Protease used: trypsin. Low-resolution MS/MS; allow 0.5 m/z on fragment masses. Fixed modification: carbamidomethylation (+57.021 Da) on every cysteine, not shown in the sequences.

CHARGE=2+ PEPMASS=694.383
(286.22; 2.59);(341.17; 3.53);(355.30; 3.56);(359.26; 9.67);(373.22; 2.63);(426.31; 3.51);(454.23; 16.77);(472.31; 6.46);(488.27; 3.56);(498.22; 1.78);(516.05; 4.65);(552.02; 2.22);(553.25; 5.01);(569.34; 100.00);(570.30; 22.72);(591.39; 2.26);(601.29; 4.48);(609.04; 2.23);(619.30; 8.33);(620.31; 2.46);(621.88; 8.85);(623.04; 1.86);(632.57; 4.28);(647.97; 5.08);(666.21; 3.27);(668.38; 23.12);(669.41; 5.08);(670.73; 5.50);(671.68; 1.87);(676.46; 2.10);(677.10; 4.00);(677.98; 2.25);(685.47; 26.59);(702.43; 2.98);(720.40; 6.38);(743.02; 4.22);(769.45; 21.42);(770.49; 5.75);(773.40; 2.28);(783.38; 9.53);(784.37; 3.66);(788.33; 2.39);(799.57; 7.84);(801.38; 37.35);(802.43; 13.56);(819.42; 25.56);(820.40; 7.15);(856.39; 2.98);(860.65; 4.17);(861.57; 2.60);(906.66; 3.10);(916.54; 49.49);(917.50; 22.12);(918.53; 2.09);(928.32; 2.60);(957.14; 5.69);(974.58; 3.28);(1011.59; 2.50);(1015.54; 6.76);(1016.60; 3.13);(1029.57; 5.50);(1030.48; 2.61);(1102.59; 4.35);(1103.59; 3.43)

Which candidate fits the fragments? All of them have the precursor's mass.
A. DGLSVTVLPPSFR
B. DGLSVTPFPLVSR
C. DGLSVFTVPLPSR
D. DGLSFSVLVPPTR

The answer is C, DGLSVFTVPLPSR. Count of matched b and y ions: 7 for A, 9 for B, 15 for C and 8 for D.

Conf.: 99%
Fragment ions: 359.26 y3 | 569.34 y5 | 668.38 y6 | 769.45 y7 | 916.54 y8 | 1015.54 y9 | 1102.59 y10 | 286.22 b3 | 373.22 b4 | 619.30 b6 | 720.40 b7 | 819.42 b8 | 1029.57 b10 | 341.17 y3-H2O | 355.30 b4-H2O | 454.23 b5-H2O | 601.29 b6-H2O | 702.43 b7-H2O | 801.38 b8-H2O | 1011.59 b10-H2O | 685.47 prec-H2O^2 | 570.30 y5 13C | 620.31 b6 13C | 669.41 y6 13C | 770.49 y7 13C | 802.43 b8-H2O 13C | 820.40 b8 13C | 917.50 y8 13C | 1016.60 y9 13C | 1030.48 b10 13C | 1103.59 y10 13C